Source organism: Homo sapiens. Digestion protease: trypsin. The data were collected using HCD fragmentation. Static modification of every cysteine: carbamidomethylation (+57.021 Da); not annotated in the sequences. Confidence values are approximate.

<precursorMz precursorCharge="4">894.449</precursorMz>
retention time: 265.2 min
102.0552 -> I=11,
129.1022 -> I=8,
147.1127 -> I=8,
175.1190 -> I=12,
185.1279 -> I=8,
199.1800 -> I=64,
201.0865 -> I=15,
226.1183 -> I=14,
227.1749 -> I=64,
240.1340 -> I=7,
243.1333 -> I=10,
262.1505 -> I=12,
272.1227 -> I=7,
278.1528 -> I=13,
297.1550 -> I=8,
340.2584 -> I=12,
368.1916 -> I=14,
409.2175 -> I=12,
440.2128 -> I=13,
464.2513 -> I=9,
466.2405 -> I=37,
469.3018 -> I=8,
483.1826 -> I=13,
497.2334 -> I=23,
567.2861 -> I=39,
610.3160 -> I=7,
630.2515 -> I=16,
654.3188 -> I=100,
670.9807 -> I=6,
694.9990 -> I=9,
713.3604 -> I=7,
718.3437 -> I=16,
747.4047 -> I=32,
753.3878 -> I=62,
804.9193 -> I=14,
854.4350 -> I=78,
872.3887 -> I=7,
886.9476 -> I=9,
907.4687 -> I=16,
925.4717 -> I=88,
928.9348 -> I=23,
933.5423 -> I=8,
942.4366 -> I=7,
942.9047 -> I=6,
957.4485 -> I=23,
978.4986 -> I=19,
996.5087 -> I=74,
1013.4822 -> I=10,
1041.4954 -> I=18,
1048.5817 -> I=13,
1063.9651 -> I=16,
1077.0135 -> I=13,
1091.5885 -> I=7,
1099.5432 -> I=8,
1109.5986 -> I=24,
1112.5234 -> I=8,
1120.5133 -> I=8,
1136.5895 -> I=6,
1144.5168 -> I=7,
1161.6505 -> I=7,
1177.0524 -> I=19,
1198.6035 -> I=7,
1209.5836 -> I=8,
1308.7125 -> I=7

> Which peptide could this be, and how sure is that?
  IILEDENDAMADADRLAGPAAAELLAATVSTGFSR - high

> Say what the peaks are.
175.1190: y1
262.1505: y2
409.2175: y3
466.2405: y4
567.2861: y5
654.3188: y6
753.3878: y7
854.4350: y8
925.4717: y9
996.5087: y10
1109.5986: y11
747.4047: y15(2+)
227.1749: b2
340.2584: b3
469.3018: b4
942.4366: b8
1013.4822: b9
1144.5168: b10
928.9348: b17(2+)
957.4485: b18(2+)
1041.4954: b20(2+)
1077.0135: b21(2+)
1112.5234: b22(2+)
1177.0524: b23(2+)
368.1916: y7-18(2+)
907.4687: y9-18
978.4986: y10-18
1091.5885: y11-18
199.1800: a2
185.1279: LA internal
201.0865: AE internal
226.1183: AGP internal
240.1340: PAA internal
243.1333: LE internal
272.1227: AAE internal
297.1550: AGPA internal
440.2128: PAAAE internal
102.0552: imm(E)

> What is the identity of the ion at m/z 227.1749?
For m/z 227.1749, the assignment is b2: the first 2 residues (II), charge 1+.